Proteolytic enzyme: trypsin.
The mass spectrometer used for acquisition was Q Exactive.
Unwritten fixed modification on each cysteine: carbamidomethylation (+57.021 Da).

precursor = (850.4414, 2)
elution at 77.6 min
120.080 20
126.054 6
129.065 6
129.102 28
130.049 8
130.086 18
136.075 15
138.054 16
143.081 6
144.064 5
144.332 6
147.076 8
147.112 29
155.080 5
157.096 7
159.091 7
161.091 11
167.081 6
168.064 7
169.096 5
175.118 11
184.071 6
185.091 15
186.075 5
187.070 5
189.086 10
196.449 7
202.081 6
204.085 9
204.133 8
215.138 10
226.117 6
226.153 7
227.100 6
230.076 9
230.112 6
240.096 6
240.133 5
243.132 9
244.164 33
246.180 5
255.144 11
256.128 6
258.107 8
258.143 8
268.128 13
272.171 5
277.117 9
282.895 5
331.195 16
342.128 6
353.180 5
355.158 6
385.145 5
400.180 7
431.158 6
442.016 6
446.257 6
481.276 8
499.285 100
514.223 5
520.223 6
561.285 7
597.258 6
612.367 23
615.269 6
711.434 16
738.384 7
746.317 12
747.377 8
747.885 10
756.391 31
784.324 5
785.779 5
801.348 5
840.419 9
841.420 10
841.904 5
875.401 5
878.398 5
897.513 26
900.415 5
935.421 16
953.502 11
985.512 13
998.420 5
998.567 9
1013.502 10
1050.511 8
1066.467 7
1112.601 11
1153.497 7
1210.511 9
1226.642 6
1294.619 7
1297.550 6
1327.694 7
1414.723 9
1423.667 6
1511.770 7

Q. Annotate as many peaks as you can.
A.
| m/z | ion |
|---|---|
| 147.112 | y1+ |
| 244.164 | y2+ |
| 331.195 | y3+ |
| 499.285 | y5+ |
| 612.367 | y6+ |
| 711.434 | y7+ |
| 897.513 | y8+ |
| 998.567 | y9+ |
| 1112.601 | y10+ |
| 1226.642 | y11+ |
| 1327.694 | y12+ |
| 1414.723 | y13+ |
| 1511.770 | y14+ |
| 756.391 | y14++ |
| 189.086 | b2+ |
| 129.102 | y1-H2O+ |
| 130.086 | y1-NH3+ |
| 226.153 | y2-H2O+ |
| 481.276 | y5-H2O+ |
| 747.885 | y14-NH3++ |
| 268.128 | b3-H2O+ |
| 355.158 | b4-H2O+ |
| 161.091 | a2+ |
| 258.143 | a3+ |
| 841.420 | prec-H2O++ |
| 157.096 | internal PS-CO |
| 167.081 | internal PS-H2O |
| 169.096 | internal PA |
| 185.091 | internal PS |
| 256.128 | internal PAS |
| 353.180 | internal PASP |
| 400.180 | internal PSTN |
| 514.223 | internal PSTNN |
| 615.269 | internal PSTNNT |
| 159.091 | imm(W) |

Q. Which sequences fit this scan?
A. STPSTNNTWVIPASPK (0.90)